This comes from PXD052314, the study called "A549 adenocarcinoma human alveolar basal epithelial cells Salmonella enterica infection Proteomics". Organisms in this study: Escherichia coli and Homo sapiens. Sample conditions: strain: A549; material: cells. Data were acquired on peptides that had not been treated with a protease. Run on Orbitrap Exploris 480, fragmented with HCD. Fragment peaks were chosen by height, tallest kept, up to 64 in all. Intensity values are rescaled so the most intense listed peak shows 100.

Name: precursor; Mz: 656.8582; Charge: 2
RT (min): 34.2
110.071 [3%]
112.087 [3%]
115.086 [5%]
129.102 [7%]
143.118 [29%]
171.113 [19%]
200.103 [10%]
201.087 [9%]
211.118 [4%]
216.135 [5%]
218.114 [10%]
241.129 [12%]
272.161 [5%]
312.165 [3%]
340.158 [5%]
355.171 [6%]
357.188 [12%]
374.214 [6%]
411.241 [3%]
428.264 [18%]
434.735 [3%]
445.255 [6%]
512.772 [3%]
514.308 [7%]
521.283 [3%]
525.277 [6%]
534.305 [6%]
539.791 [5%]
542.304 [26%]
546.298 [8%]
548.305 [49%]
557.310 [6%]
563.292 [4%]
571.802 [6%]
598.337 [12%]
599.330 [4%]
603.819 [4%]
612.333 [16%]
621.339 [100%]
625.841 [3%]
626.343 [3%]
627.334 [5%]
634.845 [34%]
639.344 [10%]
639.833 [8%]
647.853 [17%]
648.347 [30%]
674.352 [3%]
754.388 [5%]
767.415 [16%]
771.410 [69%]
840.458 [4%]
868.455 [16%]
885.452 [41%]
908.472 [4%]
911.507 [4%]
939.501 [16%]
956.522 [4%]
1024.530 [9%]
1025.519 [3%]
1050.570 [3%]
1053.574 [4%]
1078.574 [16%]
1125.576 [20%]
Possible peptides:
1. AVTRNPQTARQA (confident)
Elemental formula: C53H93N21O18; Precursor error: +0.8 ppm; Matched intensity: 79%; Cleavages seen: 11 of 11; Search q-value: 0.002; Protein match: Pyruvate kinase PKM (PKM, P14618); Residues: 452-463; Protein's organism: Homo sapiens; Observed mass: 1311.702 Da
Ions assigned:
110.071 [3%] <unassigned>
112.087 [3%] <immonium R-NH3>
115.086 [5%] <unassigned>
129.102 [7%] <unassigned>
143.118 [29%] <a2>
171.113 [19%] <b2>
200.103 [10%] <y2-H2O>
201.087 [9%] <y2-NH3>
211.118 [4%] <unassigned>
216.135 [5%] <unassigned>
218.114 [10%] <y2>
241.129 [12%] <unassigned>
272.161 [5%] <b3>
312.165 [3%] <unassigned>
340.158 [5%] <unassigned>
355.171 [6%] <unassigned>
357.188 [12%] <y3-NH3>
374.214 [6%] <y3>
411.241 [3%] <unassigned>
428.264 [18%] <b4>
434.735 [3%] <b8++>
445.255 [6%] <y4>
512.772 [3%] <y9-NH3++>
514.308 [7%] <a5>
521.283 [3%] <y9++>
525.277 [6%] <b5-NH3>
534.305 [6%] <unassigned>
539.791 [5%] <b10-NH3++>
542.304 [26%] <b5>
546.298 [8%] <y5>
548.305 [49%] <b10++>
557.310 [6%] <unassigned>
563.292 [4%] <y10-NH3++>
571.802 [6%] <y10++>
598.337 [12%] <unassigned>
599.330 [4%] <unassigned>
603.819 [4%] <b11-NH3++>
612.333 [16%] <b11++>
621.339 [100%] <y11++>
625.841 [3%] <unassigned>
626.343 [3%] <unassigned>
627.334 [5%] <unassigned>
634.845 [34%] <unassigned>
639.344 [10%] <unassigned>
639.833 [8%] <unassigned>
647.853 [17%] <p-H2O++>
648.347 [30%] <p-NH3++>
674.352 [3%] <y6>
754.388 [5%] <y7-NH3>
767.415 [16%] <b7>
771.410 [69%] <y7>
840.458 [4%] <unassigned>
868.455 [16%] <b8>
885.452 [41%] <y8>
908.472 [4%] <unassigned>
911.507 [4%] <a9>
939.501 [16%] <b9>
956.522 [4%] <unassigned>
1024.530 [9%] <y9-NH3>
1025.519 [3%] <unassigned>
1050.570 [3%] <unassigned>
1053.574 [4%] <unassigned>
1078.574 [16%] <b10-NH3>
1125.576 [20%] <y10-NH3>